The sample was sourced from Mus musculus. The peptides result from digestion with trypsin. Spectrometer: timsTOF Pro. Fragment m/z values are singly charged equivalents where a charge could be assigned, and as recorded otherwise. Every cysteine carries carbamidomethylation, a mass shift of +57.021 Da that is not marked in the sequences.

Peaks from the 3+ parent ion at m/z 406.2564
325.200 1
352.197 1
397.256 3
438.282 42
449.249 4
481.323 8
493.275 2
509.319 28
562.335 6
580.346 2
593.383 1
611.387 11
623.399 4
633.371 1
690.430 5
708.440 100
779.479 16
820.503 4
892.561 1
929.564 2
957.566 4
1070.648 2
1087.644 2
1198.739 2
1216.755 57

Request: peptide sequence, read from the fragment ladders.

The neutral mass of the precursor (m/z 406.2564, 3+) is 1215.747 Da.

y series (read from the C-terminus; start 19.018, water plus a proton):
y ion 397.256: +378.238 = a gap, not read here
y ion 611.387: +214.131 = tentatively L/I + T, order unknown
y ion 708.440: +97.053 = P
y ion 779.479: +71.039 = A
y ion 892.561: +113.082 = L/I
From the last y ion to the whole peptide (MH+): 324.19 = a gap, not read here

For the b series, read from the N-terminus and start from a proton (1.007):
b ion 325.200: +324.193 = a gap, not read here
b ion 438.282: +113.082 = L/I
b ion 509.319: +71.037 = A
b ion 820.503: +311.184 = a gap, not read here
b ion 957.566: +137.063 = H
b ion 1070.648: +113.082 = L/I
From: last b ion; to: whole peptide (MH+ - H2O); difference: 128.10 = K

These steps get as far as <gap 324.193>LAP<gap 214.131>HLK, leaving the gaps open. Each L may be isoleucine.

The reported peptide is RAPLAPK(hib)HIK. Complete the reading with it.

324.193 Da is RAP, whose residues add up to 324.191.
214.131 Da is K(hib), whose residues add up to 214.132.
Calculated mass 1215.745 Da; observed 1215.747 Da.

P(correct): 0.90
Fragment ions: 708.44: y5 | 1216.76: parent | 438.28: b4 | 509.32: b5 | 779.48: y6 | 611.39: y4 | 481.32: a5 | 562.34: internal-PK(hib)HI | 957.57: b8 | 820.50: b7 | 449.25: internal-PK(hib)H | 397.26: y3 | 1070.65: b9 | 929.56: a8 | 352.20: internal-K(hib)H | 325.20: b3 | 892.56: y7